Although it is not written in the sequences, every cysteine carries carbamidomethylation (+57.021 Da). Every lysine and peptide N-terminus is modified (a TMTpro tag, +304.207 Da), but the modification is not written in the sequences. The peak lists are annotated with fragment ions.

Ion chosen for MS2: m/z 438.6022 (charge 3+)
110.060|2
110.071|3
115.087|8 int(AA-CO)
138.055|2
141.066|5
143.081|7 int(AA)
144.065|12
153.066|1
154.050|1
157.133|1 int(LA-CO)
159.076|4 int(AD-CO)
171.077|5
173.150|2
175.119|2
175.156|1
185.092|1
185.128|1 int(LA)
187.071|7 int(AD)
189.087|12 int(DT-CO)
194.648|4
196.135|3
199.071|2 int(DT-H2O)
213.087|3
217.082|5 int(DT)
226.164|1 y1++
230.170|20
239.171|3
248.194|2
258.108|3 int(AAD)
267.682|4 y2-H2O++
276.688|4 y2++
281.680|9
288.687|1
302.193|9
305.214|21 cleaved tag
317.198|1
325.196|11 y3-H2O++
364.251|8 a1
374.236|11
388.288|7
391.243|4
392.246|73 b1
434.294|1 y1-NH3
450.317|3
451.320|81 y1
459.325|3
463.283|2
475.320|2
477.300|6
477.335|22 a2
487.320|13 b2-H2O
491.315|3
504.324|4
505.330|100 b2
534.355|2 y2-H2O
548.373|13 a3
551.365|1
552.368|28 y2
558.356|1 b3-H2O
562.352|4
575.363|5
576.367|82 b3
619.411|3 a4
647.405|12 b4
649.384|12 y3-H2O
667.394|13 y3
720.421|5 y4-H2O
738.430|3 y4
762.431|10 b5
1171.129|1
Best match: SLAADTK (prob. 99%)
PTMs: only the fixed ones
Molecular formula: C45[13C]14H102N10[15N]4O18
Monoisotopic mass: 1312.7848 Da
Explained intensity: 79%
Neutral mass: 1312.785 Da

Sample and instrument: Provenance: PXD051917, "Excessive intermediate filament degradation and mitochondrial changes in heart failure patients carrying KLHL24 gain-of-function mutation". Sample source (organism): Homo sapiens. Digestion: trypsin. Spectra were recorded on Orbitrap Exploris 480 using HCD fragmentation.